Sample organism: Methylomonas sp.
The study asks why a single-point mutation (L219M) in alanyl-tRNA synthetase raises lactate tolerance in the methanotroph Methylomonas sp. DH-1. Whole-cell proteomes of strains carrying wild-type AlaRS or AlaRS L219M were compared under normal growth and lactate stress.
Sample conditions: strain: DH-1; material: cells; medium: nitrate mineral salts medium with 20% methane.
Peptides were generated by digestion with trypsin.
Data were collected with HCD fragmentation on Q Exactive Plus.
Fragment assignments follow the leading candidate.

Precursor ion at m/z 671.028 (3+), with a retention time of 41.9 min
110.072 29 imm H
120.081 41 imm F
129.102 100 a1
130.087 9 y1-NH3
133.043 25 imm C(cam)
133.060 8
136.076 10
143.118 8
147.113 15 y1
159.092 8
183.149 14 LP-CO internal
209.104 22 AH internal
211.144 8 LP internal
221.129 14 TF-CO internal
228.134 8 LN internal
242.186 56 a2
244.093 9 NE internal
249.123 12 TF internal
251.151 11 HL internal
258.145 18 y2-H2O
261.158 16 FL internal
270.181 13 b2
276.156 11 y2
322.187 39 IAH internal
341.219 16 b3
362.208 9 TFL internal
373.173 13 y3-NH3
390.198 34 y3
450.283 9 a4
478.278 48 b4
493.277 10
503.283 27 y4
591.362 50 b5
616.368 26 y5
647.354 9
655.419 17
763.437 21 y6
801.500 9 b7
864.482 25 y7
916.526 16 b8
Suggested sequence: (+57.02)-VIAHLPIDC(+57.02)ATFLLNEK
Estimated confidence: likely
Precursor neutral mass: 2010.062 Da